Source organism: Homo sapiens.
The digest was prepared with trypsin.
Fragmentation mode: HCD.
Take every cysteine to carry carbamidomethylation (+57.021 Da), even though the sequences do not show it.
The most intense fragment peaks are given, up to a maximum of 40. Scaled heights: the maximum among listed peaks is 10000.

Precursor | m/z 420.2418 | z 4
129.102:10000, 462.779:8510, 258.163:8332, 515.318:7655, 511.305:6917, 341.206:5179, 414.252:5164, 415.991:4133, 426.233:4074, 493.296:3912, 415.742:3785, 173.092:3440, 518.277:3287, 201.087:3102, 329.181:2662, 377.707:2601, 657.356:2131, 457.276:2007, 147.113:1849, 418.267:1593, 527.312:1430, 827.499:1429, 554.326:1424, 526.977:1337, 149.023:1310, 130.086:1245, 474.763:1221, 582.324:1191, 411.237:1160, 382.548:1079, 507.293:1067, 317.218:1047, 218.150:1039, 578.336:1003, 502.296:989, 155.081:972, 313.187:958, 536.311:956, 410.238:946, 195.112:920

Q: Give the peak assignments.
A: y1+ at 147.113, y2+ at 218.150, y3+ at 317.218, y4+ at 418.267, y5+ at 515.318, y5++ at 258.163, y8+ at 827.499, y8++ at 414.252, y9++ at 462.779, y10++ at 511.305, y10+++ at 341.206, y14+++ at 493.296, y15+++ at 536.311, b2+ at 201.087, b3+ at 329.181, b4+ at 457.276, b6+ at 657.356, b7++ at 377.707, b8++ at 426.233, b9++ at 474.763, b10++ at 518.277, b11++ at 582.324, y1-H2O+ at 129.102, y1-NH3+ at 130.086, y10-H2O++ at 502.296, a2+ at 173.092, parent-H2O++++ at 415.742, parent-NH3++++ at 415.991, int. PP at 195.112, int. PSK at 313.187, int. PPSK at 410.238, int. PPPSK at 507.293

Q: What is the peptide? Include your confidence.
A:
1) AEKKAEPPPSKPTVAK, probability 99%

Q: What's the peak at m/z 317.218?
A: The annotation at m/z 317.218 is y3+, which stands for the last 3 residues (VAK), charge 1+.

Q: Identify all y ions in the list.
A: y1, y2, y3, y4, y5, y8, y9, y10, y14 and y15.

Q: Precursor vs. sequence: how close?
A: By calculation the m/z is 420.2438, which means an error of -4.8 ppm.

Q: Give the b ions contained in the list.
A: b2, b3, b4, b6, b7, b8, b9, b10 and b11.